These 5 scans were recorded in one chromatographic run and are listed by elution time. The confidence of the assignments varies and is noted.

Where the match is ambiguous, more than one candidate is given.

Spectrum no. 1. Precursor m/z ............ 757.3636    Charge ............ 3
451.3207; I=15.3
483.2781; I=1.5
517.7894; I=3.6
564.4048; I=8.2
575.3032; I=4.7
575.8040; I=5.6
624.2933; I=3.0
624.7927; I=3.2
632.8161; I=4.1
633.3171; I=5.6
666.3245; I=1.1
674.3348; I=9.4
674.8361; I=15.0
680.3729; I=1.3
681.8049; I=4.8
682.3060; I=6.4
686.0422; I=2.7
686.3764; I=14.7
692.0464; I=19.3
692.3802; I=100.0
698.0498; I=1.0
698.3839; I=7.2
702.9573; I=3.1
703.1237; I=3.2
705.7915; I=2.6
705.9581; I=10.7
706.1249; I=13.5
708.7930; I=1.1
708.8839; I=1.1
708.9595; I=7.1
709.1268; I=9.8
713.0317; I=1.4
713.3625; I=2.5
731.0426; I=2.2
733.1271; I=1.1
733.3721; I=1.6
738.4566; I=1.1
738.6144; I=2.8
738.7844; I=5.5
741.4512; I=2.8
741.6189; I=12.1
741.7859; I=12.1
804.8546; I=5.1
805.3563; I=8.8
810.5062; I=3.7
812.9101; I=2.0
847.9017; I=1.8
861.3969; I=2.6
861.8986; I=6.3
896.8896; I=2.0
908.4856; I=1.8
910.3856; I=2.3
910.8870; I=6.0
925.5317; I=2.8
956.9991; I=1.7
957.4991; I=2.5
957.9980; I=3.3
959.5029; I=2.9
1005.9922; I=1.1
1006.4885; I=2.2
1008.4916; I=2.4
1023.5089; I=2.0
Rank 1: [TMTpro]-INRYNS[Phospho]DDT[Phospho]YIK[TMTpro]
Reliability: strong
Not ruled out: none close
Chemical formula: C81[13C]14H152N20[15N]4O35P2
Explained intensity: 24%
Protein match: Ubiquitin carboxyl-terminal hydrolase 1, putative (PF3D7_0104300, Q8I296)
Order not shown by the fragments: I1-N5, S6-D7, T9-Y10
Labelled peaks:
451.3207; I=15.3 = y1
483.2781; I=1.5 = b5++
517.7894; I=3.6 = b6-H3PO4++
564.4048; I=8.2 = y2
575.3032; I=4.7 = b7-H3PO4++
575.8040; I=5.6 = b7-H3PO4++ 13C
624.2933; I=3.0 = b7++
624.7927; I=3.2 = b7++ 13C
632.8161; I=4.1 = b8-H3PO4++
633.3171; I=5.6 = b8-H3PO4++ 13C
666.3245; I=1.1 = ?
674.3348; I=9.4 = ?
674.8361; I=15.0 = ?
680.3729; I=1.3 = ?
681.8049; I=4.8 = b8++
682.3060; I=6.4 = b8++ 13C
686.0422; I=2.7 = ?
686.3764; I=14.7 = ?
692.0464; I=19.3 = ?
692.3802; I=100.0 = ?
698.0498; I=1.0 = ?
698.3839; I=7.2 = ?
702.9573; I=3.1 = ?
703.1237; I=3.2 = ?
705.7915; I=2.6 = ?
705.9581; I=10.7 = ?
706.1249; I=13.5 = ?
708.7930; I=1.1 = ?
708.8839; I=1.1 = ?
708.9595; I=7.1 = ?
709.1268; I=9.8 = ?
713.0317; I=1.4 = ?
713.3625; I=2.5 = ?
731.0426; I=2.2 = ?
733.1271; I=1.1 = ?
733.3721; I=1.6 = ?
738.4566; I=1.1 = ?
738.6144; I=2.8 = ?
738.7844; I=5.5 = ?
741.4512; I=2.8 = ?
741.6189; I=12.1 = ?
741.7859; I=12.1 = ?
804.8546; I=5.1 = b10-H3PO4++
805.3563; I=8.8 = b10-H3PO4++ 13C
810.5062; I=3.7 = y4-H3PO4
812.9101; I=2.0 = ?
847.9017; I=1.8 = ?
861.3969; I=2.6 = b11-H3PO4++
861.8986; I=6.3 = ?
896.8896; I=2.0 = ?
908.4856; I=1.8 = y4
910.3856; I=2.3 = b11++
910.8870; I=6.0 = ?
925.5317; I=2.8 = y5-H3PO4
956.9991; I=1.7 = ?
957.4991; I=2.5 = ?
957.9980; I=3.3 = ?
959.5029; I=2.9 = ?
1005.9922; I=1.1 = ?
1006.4885; I=2.2 = y5-NH3
1008.4916; I=2.4 = ?
1023.5089; I=2.0 = y5

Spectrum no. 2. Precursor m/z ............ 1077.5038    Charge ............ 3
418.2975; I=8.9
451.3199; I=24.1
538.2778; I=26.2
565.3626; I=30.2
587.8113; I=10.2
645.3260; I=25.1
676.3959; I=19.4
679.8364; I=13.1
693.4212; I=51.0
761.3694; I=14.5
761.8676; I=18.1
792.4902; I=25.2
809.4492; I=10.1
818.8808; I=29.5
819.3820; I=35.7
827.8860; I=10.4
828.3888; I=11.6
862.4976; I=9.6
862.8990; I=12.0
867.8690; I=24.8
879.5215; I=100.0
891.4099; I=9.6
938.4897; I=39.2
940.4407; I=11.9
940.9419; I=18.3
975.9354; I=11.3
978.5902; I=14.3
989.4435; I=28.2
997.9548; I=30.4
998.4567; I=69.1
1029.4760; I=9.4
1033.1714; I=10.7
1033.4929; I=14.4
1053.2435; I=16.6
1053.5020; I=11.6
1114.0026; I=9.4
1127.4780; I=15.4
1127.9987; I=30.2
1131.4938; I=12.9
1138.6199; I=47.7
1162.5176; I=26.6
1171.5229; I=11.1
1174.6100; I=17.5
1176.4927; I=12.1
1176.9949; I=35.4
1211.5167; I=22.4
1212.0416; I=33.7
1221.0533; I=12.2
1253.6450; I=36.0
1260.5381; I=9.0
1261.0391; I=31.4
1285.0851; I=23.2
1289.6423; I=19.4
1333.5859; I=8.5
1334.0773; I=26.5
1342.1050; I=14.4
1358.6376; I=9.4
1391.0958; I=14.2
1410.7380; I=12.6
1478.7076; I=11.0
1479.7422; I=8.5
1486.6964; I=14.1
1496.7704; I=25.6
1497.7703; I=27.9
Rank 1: [TMTpro]-LYNNEHVDS[Phospho]YDSGVDC[Carbamidomethyl]VSVQNK[TMTpro]
Reliability: very strong
Not ruled out: none close
Chemical formula: C122[13C]14H211N32[15N]4O50PS
Explained intensity: 65%
Protein match: Polyadenylate-binding protein-interacting protein 1, putative (PF3D7_1107300, Q8IIS9)
Order not shown by the fragments: Y2-N4, S9-D11, S12-V14
Labelled peaks:
418.2975; I=8.9 = b1
451.3199; I=24.1 = y1
538.2778; I=26.2 = b6++
565.3626; I=30.2 = y2
587.8113; I=10.2 = b7++
645.3260; I=25.1 = b8++
676.3959; I=19.4 = y3-NH3
679.8364; I=13.1 = b9-H3PO4++
693.4212; I=51.0 = y3
761.3694; I=14.5 = b10-H3PO4++
761.8676; I=18.1 = b10-H3PO4++ 13C
792.4902; I=25.2 = y4
809.4492; I=10.1 = b4
818.8808; I=29.5 = b11-H3PO4++
819.3820; I=35.7 = b11-H3PO4++ 13C
827.8860; I=10.4 = ?
828.3888; I=11.6 = ?
862.4976; I=9.6 = y5-NH3
862.8990; I=12.0 = ?
867.8690; I=24.8 = b11++
879.5215; I=100.0 = y5
891.4099; I=9.6 = ?
938.4897; I=39.2 = b5
940.4407; I=11.9 = b14-H3PO4++
940.9419; I=18.3 = b14-H3PO4++ 13C
975.9354; I=11.3 = ?
978.5902; I=14.3 = y6
989.4435; I=28.2 = ?
997.9548; I=30.4 = b15-H3PO4++
998.4567; I=69.1 = b15-H3PO4++ 13C
1029.4760; I=9.4 = ?
1033.1714; I=10.7 = ?
1033.4929; I=14.4 = ?
1053.2435; I=16.6 = ?
1053.5020; I=11.6 = ?
1114.0026; I=9.4 = ?
1127.4780; I=15.4 = ?
1127.9987; I=30.2 = ?
1131.4938; I=12.9 = ?
1138.6199; I=47.7 = y7
1162.5176; I=26.6 = ?
1171.5229; I=11.1 = ?
1174.6100; I=17.5 = b7
1176.4927; I=12.1 = b17++
1176.9949; I=35.4 = ?
1211.5167; I=22.4 = ?
1212.0416; I=33.7 = ?
1221.0533; I=12.2 = ?
1253.6450; I=36.0 = y8
1260.5381; I=9.0 = b19-H2O++
1261.0391; I=31.4 = b19-NH3++
1285.0851; I=23.2 = ?
1289.6423; I=19.4 = b8
1333.5859; I=8.5 = ?
1334.0773; I=26.5 = ?
1342.1050; I=14.4 = ?
1358.6376; I=9.4 = ?
1391.0958; I=14.2 = ?
1410.7380; I=12.6 = ?
1478.7076; I=11.0 = ?
1479.7422; I=8.5 = y11-NH3
1486.6964; I=14.1 = ?
1496.7704; I=25.6 = y11
1497.7703; I=27.9 = y11 13C

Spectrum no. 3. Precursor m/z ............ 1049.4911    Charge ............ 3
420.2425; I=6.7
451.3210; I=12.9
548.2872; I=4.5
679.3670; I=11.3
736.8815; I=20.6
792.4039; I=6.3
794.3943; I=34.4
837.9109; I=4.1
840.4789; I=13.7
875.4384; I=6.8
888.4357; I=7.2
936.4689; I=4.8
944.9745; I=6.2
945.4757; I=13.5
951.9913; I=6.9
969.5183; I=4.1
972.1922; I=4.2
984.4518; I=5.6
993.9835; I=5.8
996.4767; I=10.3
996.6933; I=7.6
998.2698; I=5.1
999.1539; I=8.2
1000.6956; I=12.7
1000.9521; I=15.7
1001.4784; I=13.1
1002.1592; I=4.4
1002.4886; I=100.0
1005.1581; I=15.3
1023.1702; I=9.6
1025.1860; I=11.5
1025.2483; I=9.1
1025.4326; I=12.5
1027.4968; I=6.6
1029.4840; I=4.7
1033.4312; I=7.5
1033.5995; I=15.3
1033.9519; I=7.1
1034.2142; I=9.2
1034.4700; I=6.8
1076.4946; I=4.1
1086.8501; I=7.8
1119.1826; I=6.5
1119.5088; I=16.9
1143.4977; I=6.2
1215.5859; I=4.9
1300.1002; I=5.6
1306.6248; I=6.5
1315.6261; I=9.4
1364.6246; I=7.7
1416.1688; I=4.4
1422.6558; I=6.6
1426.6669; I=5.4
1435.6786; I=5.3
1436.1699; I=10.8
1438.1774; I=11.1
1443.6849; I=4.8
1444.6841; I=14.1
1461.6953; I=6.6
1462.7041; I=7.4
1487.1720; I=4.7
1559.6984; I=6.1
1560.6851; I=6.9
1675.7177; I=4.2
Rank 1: [TMTpro]-DNFK[TMTpro]EDDDSTLDTS[Phospho]NNVMLER
Reliability: moderate
Not ruled out: [TMTpro]-DNFK[TMTpro]EDDDSTLDT[Phospho]SNNVMLER, very weak
Same sequence; the site is what is uncertain.
Protein match: Palmitoyltransferase (PF3D7_0528400, Q8I3I3)
Labelled peaks for the leading candidate:
420.2425; I=6.7 = b1
451.3210; I=12.9 = ?
548.2872; I=4.5 = y4
679.3670; I=11.3 = b6++
736.8815; I=20.6 = b7++
792.4039; I=6.3 = internal K[TMTpro]EDD
794.3943; I=34.4 = b8++
837.9109; I=4.1 = b9++
840.4789; I=13.7 = ?
875.4384; I=6.8 = y7
888.4357; I=7.2 = b10++
936.4689; I=4.8 = b11-NH3++
944.9745; I=6.2 = b11++
945.4757; I=13.5 = b11++ 13C
951.9913; I=6.9 = ?
969.5183; I=4.1 = ?
972.1922; I=4.2 = ?
984.4518; I=5.6 = ?
993.9835; I=5.8 = b12-NH3++
996.4767; I=10.3 = ?
996.6933; I=7.6 = ?
998.2698; I=5.1 = ?
999.1539; I=8.2 = ?
1000.6956; I=12.7 = ?
1000.9521; I=15.7 = ?
1001.4784; I=13.1 = ?
1002.1592; I=4.4 = ?
1002.4886; I=100.0 = b12++
1005.1581; I=15.3 = ?
1023.1702; I=9.6 = ?
1025.1860; I=11.5 = ?
1025.2483; I=9.1 = ?
1025.4326; I=12.5 = ?
1027.4968; I=6.6 = ?
1029.4840; I=4.7 = ?
1033.4312; I=7.5 = ?
1033.5995; I=15.3 = ?
1033.9519; I=7.1 = ?
1034.2142; I=9.2 = ?
1034.4700; I=6.8 = ?
1076.4946; I=4.1 = ?
1086.8501; I=7.8 = ?
1119.1826; I=6.5 = ?
1119.5088; I=16.9 = ?
1143.4977; I=6.2 = y9
1215.5859; I=4.9 = ?
1300.1002; I=5.6 = b17++
1306.6248; I=6.5 = ?
1315.6261; I=9.4 = ?
1364.6246; I=7.7 = ?
1416.1688; I=4.4 = ?
1422.6558; I=6.6 = ?
1426.6669; I=5.4 = ?
1435.6786; I=5.3 = ?
1436.1699; I=10.8 = ?
1438.1774; I=11.1 = ?
1443.6849; I=4.8 = ?
1444.6841; I=14.1 = ?
1461.6953; I=6.6 = y13-H3PO4
1462.7041; I=7.4 = y13-H3PO4 13C
1487.1720; I=4.7 = ?
1559.6984; I=6.1 = ?
1560.6851; I=6.9 = ?
1675.7177; I=4.2 = ?

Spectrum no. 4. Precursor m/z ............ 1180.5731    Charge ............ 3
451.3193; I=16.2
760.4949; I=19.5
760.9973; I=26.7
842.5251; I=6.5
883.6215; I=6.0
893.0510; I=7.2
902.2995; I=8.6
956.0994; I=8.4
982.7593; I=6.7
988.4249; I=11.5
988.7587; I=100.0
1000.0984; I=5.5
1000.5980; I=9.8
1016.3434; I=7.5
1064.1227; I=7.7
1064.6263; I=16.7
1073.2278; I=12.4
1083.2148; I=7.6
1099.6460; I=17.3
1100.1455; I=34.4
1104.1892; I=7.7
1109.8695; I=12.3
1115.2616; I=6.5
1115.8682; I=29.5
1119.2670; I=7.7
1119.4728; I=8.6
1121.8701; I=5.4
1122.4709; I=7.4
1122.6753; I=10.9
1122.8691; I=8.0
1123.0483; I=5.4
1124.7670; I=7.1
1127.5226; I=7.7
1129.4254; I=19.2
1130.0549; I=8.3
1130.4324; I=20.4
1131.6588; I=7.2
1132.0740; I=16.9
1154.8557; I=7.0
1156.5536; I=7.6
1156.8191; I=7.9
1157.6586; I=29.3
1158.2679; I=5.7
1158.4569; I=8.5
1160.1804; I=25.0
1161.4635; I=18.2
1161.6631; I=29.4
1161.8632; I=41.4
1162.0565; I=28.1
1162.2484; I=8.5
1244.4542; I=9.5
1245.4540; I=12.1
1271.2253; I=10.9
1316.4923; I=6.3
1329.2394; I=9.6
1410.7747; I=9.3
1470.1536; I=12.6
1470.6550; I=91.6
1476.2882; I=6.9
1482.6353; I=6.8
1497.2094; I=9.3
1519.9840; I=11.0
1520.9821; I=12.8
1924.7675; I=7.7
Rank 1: [Acetyl]-S[Phospho]DHEMYDNIDAGASQTYPVQAGAIK[TMTpro]K[TMTpro]
Reliability: strong
Not ruled out: none close
Chemical formula: C138[13C]14H238N35[15N]4O53PS
Explained intensity: 28%
Protein match: Eukaryotic translation initiation factor 5A (PF3D7_1204300, Q8I603)
Order not shown by the fragments: S1-D10, G12-A13, S14-Y17, P18-A21, G22-I24
Labelled peaks:
451.3193; I=16.2 = y1
760.4949; I=19.5 = y9++
760.9973; I=26.7 = y9++ 13C
842.5251; I=6.5 = ?
883.6215; I=6.0 = y2
893.0510; I=7.2 = ?
902.2995; I=8.6 = b7-H3PO4
956.0994; I=8.4 = ?
982.7593; I=6.7 = ?
988.4249; I=11.5 = ?
988.7587; I=100.0 = ?
1000.0984; I=5.5 = y13++
1000.5980; I=9.8 = y13++ 13C
1016.3434; I=7.5 = b8-H3PO4
1064.1227; I=7.7 = y15++
1064.6263; I=16.7 = y15++ 13C
1073.2278; I=12.4 = ?
1083.2148; I=7.6 = ?
1099.6460; I=17.3 = y16++
1100.1455; I=34.4 = y16++ 13C
1104.1892; I=7.7 = ?
1109.8695; I=12.3 = ?
1115.2616; I=6.5 = ?
1115.8682; I=29.5 = ?
1119.2670; I=7.7 = ?
1119.4728; I=8.6 = ?
1121.8701; I=5.4 = ?
1122.4709; I=7.4 = ?
1122.6753; I=10.9 = ?
1122.8691; I=8.0 = ?
1123.0483; I=5.4 = ?
1124.7670; I=7.1 = y5
1127.5226; I=7.7 = ?
1129.4254; I=19.2 = b9-H3PO4
1130.0549; I=8.3 = ?
1130.4324; I=20.4 = b9-H3PO4 13C
1131.6588; I=7.2 = ?
1132.0740; I=16.9 = ?
1154.8557; I=7.0 = ?
1156.5536; I=7.6 = ?
1156.8191; I=7.9 = ?
1157.6586; I=29.3 = ?
1158.2679; I=5.7 = ?
1158.4569; I=8.5 = ?
1160.1804; I=25.0 = ?
1161.4635; I=18.2 = ?
1161.6631; I=29.4 = ?
1161.8632; I=41.4 = ?
1162.0565; I=28.1 = ?
1162.2484; I=8.5 = ?
1244.4542; I=9.5 = b10-H3PO4
1245.4540; I=12.1 = b10-H3PO4 13C
1271.2253; I=10.9 = ?
1316.4923; I=6.3 = ?
1329.2394; I=9.6 = ?
1410.7747; I=9.3 = ?
1470.1536; I=12.6 = ?
1470.6550; I=91.6 = ?
1476.2882; I=6.9 = ?
1482.6353; I=6.8 = ?
1497.2094; I=9.3 = ?
1519.9840; I=11.0 = y9
1520.9821; I=12.8 = y9 13C
1924.7675; I=7.7 = ?

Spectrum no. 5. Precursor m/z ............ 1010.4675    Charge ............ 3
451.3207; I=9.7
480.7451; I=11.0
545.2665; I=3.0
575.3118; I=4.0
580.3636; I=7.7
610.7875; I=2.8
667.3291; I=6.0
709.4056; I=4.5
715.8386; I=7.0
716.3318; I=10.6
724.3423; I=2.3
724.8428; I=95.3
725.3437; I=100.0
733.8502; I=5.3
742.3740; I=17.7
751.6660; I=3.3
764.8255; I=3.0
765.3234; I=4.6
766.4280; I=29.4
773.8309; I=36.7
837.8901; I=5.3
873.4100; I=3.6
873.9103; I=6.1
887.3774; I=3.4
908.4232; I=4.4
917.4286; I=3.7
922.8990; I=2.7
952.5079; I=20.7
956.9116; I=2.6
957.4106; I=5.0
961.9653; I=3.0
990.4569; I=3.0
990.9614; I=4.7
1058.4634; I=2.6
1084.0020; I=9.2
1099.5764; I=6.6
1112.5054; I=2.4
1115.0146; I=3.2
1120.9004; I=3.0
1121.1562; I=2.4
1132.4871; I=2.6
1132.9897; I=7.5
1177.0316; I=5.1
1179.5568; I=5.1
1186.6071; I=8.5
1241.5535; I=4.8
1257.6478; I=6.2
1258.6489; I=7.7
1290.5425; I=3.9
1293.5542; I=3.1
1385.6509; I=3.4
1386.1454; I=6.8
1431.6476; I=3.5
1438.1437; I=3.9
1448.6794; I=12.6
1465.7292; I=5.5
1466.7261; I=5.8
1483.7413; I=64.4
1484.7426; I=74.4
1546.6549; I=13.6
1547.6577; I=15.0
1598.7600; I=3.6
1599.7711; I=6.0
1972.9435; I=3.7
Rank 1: [TMTpro]-SNS[Phospho]RNDEMLDPEASFWGEEK[TMTpro]
Reliability: weak
Not ruled out: [TMTpro]-S[Phospho]NSRNDEMLDPEASFWGEEK[TMTpro], weak
Same sequence; the site is what is uncertain.
Protein match: Apical membrane antigen 1 (PF3D7_1133400, Q7KQK5)
Labelled peaks for the leading candidate:
451.3207; I=9.7 = y1
480.7451; I=11.0 = b6-H3PO4++
545.2665; I=3.0 = b7-H3PO4++
575.3118; I=4.0 = b3-H3PO4
580.3636; I=7.7 = y2
610.7875; I=2.8 = b8-H3PO4++
667.3291; I=6.0 = b9-H3PO4++
709.4056; I=4.5 = y3
715.8386; I=7.0 = ?
716.3318; I=10.6 = ?
724.3423; I=2.3 = ?
724.8428; I=95.3 = b10-H3PO4++
725.3437; I=100.0 = b10-H3PO4++ 13C
733.8502; I=5.3 = ?
742.3740; I=17.7 = y10++
751.6660; I=3.3 = ?
764.8255; I=3.0 = b10-H2O++
765.3234; I=4.6 = b10-NH3++
766.4280; I=29.4 = y4
773.8309; I=36.7 = b10++
837.8901; I=5.3 = b12-H3PO4++
873.4100; I=3.6 = b13-H3PO4++
873.9103; I=6.1 = b13-H3PO4++ 13C
887.3774; I=3.4 = ?
908.4232; I=4.4 = ?
917.4286; I=3.7 = ?
922.8990; I=2.7 = ?
952.5079; I=20.7 = y5
956.9116; I=2.6 = b14-H2O++
957.4106; I=5.0 = b14-H2O++ 13C
961.9653; I=3.0 = ?
990.4569; I=3.0 = b15-H3PO4++
990.9614; I=4.7 = b15-H3PO4++ 13C
1058.4634; I=2.6 = b6
1084.0020; I=9.2 = ?
1099.5764; I=6.6 = y6
1112.5054; I=2.4 = ?
1115.0146; I=3.2 = ?
1120.9004; I=3.0 = ?
1121.1562; I=2.4 = ?
1132.4871; I=2.6 = b16++
1132.9897; I=7.5 = ?
1177.0316; I=5.1 = ?
1179.5568; I=5.1 = ?
1186.6071; I=8.5 = y7
1241.5535; I=4.8 = ?
1257.6478; I=6.2 = y8
1258.6489; I=7.7 = y8 13C
1290.5425; I=3.9 = ?
1293.5542; I=3.1 = ?
1385.6509; I=3.4 = ?
1386.1454; I=6.8 = ?
1431.6476; I=3.5 = ?
1438.1437; I=3.9 = ?
1448.6794; I=12.6 = b10-H3PO4
1465.7292; I=5.5 = y10-H2O
1466.7261; I=5.8 = y10-NH3
1483.7413; I=64.4 = y10
1484.7426; I=74.4 = y10 13C
1546.6549; I=13.6 = b10
1547.6577; I=15.0 = b10 13C
1598.7600; I=3.6 = y11
1599.7711; I=6.0 = y11 13C
1972.9435; I=3.7 = ?

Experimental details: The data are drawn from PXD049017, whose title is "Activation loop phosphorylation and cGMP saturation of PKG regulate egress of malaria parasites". Organism: Plasmodium falciparum 3D7. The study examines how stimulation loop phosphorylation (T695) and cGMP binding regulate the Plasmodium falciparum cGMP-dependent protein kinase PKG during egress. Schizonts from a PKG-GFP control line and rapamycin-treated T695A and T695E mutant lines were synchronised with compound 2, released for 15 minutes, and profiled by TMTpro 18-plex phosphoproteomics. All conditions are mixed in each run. Recorded for this sample: strain: 3D7; material: schizonts; treatment: compound 2 for 2 h then washout for 15 min; extract: phosphopeptides (SMOAC TiO2 and Fe-NTA), high pH reversed-phase fraction; tmt mix: PKG-GFP control, pkg T695A and pkg T695E lines (rapamycin treated), 3 biological x 2 technical replicates; fraction: 4. Proteolytic enzyme: trypsin. Instrument used: Orbitrap Eclipse. Fragmentation used: CID.